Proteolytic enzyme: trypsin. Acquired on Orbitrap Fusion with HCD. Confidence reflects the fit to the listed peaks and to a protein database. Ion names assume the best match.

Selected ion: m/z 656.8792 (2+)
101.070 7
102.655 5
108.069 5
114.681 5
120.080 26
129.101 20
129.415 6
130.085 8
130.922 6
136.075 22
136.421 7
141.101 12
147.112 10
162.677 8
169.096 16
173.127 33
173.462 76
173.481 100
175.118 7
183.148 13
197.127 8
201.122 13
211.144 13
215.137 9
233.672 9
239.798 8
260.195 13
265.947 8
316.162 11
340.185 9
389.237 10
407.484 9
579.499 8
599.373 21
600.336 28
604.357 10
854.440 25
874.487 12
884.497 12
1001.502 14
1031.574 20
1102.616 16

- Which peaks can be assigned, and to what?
  147.112 y1
260.195 y2
389.237 y3
599.373 y5
884.497 y8
1031.574 y9
1102.616 y10
600.336 y11^2
211.144 b2
129.101 y1-H2O
130.085 y1-NH3
183.148 a2
316.162 internal-PAF
340.185 internal-PIE
120.080 Imm-F

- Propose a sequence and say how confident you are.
  IPAFGDIPIELK (prob. 99%)

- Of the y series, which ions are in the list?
  y1, y2, y3, y5, y8, y9, y10 and y11.

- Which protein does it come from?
  xanthine dehydrogenase (ROHU_007413, A0A498MQ50), residues 1093 to 1104; the same sequence is also encoded elsewhere (other genes: 2).